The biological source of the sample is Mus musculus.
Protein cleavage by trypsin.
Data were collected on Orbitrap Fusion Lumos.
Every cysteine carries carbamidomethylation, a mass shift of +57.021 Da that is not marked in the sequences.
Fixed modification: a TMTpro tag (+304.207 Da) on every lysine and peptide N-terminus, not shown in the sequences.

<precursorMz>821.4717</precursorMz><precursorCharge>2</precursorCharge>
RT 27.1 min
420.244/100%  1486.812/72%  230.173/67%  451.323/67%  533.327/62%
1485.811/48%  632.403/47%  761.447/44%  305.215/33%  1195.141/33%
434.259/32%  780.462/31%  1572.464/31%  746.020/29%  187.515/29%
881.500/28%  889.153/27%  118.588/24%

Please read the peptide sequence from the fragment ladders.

The 2+ precursor ion, m/z 821.4717, has neutral mass 1640.929 Da.

From a start of water plus a proton (19.018), the y ions read from the C-terminal end:
y1 451.323: +432.305 = K(+304.21)
y? 780.462: +329.139 = residues left unassigned
y? 881.500: +101.038 = T
Interval from the last y ion to the full peptide (MH+): 760.44 = residues left unassigned

We read the b series from the N-terminus, starting from a proton (1.007):
b1 420.244: +419.237 = D with the terminal +304.21
b2 533.327: +113.083 = L/I
b3 632.403: +99.076 = V
b4 761.447: +129.044 = E

These steps get as far as DLVET(329.139 Da)K, leaving the gaps open. Each L may be isoleucine.

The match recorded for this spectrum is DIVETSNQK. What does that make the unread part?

329.139 = SNQ (calculated 329.134)
Peptide mass: 1640.923 Da (calculated).

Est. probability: 99%
Fragment annotation:
b1	420.244
y1	451.323
b2	533.327
b3	632.403
b4	761.447
tag ion	305.215
y4	780.462
y5	881.500